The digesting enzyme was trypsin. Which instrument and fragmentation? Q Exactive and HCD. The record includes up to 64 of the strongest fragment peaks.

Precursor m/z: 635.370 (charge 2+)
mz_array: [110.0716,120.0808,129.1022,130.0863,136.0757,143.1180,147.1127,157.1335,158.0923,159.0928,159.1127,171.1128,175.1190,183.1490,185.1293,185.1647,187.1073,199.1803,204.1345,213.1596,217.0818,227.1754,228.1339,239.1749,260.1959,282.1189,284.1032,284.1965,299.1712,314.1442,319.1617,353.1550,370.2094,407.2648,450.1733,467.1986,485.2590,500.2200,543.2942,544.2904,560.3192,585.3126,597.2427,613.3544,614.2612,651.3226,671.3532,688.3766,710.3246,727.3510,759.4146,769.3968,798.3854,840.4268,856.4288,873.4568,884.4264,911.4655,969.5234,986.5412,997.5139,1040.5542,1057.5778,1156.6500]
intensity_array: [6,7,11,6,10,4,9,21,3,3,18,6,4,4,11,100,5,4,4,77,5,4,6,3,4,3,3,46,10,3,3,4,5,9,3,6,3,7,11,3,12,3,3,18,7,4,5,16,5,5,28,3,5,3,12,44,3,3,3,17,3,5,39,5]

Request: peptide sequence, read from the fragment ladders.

Precursor at m/z 635.370 and 2+, hence neutral mass 1268.725 Da.

Here is the y series, read from the C-terminus and starting from water plus a proton (19.018):
y1 147.1127: +128.0949 = K
y2 260.1959: +113.0832 = L/I
y3 407.2648: +147.0689 = F
y4 560.3192: +153.0544 = H(+15.99)
y5 688.3766: +128.0574 = Q
y6 759.4146: +71.0380 = A
y7 873.4568: +114.0422 = N
y8 986.5412: +113.0844 = L/I
y9 1057.5778: +71.0366 = A
y10 1156.6500: +99.0722 = V
From the end of the y ladder to the whole peptide (MH+): 113.08 = L/I

b ladder as read from the N-terminus, with a proton (1.007) as the base:
b2 213.1596: +212.1523 = a gap that could be L/I + V
b3 284.1965: +71.0369 = A

For the matched peptide, IVALNAQH[Oxidation]FLK, the calculated mass is 1268.724 Da. The ladders do not distinguish L from I.

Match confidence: 90%
Peak annotations: y1 147.1127, y2 260.1959, y3 407.2648, y4 560.3192, y5 688.3766, y6 759.4146, y7 873.4568, y8 986.5412, y9 1057.5778, y10 1156.6500, b2 213.1596, b3 284.1965, y1-18 129.1022, y1-17 130.0863, y4-17 543.2942, y5-17 671.3532, y7-17 856.4288, y8-17 969.5234, y8-17(2+) 485.2590, y9-17 1040.5542, a2 185.1647, int. VA-28 143.1180, int. AL-28 157.1335, int. VA 171.1128, int. AL 185.1293, int. LN 228.1339, int. QH[Oxidation] 282.1189, int. ALN 299.1712, int. NAQ 314.1442, int. AQH[Oxidation] 353.1550, int. ALNA 370.2094, int. NAQH[Oxidation] 467.1986, immonium H 110.0716, immonium F 120.0808